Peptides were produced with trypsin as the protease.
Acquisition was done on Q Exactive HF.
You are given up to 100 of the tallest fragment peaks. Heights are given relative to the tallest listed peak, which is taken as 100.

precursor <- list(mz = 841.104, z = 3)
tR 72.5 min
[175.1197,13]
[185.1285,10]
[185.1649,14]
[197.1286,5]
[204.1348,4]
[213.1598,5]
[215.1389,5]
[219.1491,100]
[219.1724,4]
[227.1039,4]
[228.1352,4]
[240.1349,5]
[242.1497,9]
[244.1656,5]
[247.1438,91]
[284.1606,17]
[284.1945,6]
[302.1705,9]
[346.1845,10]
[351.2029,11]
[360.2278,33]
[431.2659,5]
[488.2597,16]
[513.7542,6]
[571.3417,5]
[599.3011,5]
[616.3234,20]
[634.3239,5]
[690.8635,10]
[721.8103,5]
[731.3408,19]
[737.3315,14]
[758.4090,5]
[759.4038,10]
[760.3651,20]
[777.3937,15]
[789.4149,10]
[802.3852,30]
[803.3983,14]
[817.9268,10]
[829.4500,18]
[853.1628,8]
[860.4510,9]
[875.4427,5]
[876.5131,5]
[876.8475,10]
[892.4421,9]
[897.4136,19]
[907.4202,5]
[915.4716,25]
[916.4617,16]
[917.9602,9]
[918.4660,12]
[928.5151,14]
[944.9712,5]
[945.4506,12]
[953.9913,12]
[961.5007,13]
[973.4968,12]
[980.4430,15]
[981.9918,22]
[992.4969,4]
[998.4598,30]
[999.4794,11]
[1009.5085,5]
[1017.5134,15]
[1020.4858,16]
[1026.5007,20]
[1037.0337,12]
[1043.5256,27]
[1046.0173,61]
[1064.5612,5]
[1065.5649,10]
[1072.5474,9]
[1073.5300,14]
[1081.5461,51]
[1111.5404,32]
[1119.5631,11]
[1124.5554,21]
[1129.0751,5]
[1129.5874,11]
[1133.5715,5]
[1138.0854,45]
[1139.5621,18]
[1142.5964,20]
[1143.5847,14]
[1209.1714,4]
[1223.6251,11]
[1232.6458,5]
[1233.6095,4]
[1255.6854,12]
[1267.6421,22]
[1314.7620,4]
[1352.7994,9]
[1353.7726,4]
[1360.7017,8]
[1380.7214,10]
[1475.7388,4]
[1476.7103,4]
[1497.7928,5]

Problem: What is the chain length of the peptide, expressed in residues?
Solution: Peptide length = 24 residues.

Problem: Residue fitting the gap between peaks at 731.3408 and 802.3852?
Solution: The match is alanine (A): gap 71.0444, residue mass 71.0371.

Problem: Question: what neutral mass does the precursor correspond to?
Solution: First m/z − 1.00728, then × 3: 2520.290 Da.

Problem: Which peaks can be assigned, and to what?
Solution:
ion	m/z
int LA	185.1285
int VL-CO	185.1649
y2	204.1348
int VL	213.1598
a2	219.1491
int VQ	228.1352
int QL	242.1497
b2	247.1438
y3	351.2029
b3	360.2278
b4	431.2659
y4	488.2597
y9-NH3^2	513.7542
y5-NH3	599.3011
y5	616.3234
y6	731.3408
y7	802.3852
y14^2	817.9268
b17^2	860.4510
y15^2	875.4427
y8	915.4716
y16-NH3^2	916.4617
b19-NH3^2	944.9712
y18-NH3^2	973.4968
y18^2	981.9918
b20^2	1017.5134
y9-NH3	1026.5007
y20-H2O^2	1037.0337
y9	1043.5256
y20^2	1046.0173
y21-H2O^2	1072.5474
y21^2	1081.5461
y22-H2O^2	1129.0751
y22-NH3^2	1129.5874
y22^2	1138.0854
y10	1142.5964
y11	1255.6854
y13	1497.7928

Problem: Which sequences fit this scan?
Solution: FVLAGAGGVDHNQLVQLADQHFGK 0.99

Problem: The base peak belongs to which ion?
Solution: m/z 219.1491 is labelled a2, which refers to the first 2 residues (FV), charge 1+, minus CO.

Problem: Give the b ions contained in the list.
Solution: b2, b3, b4, b17 and b20.

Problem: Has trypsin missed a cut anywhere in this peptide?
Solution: None present.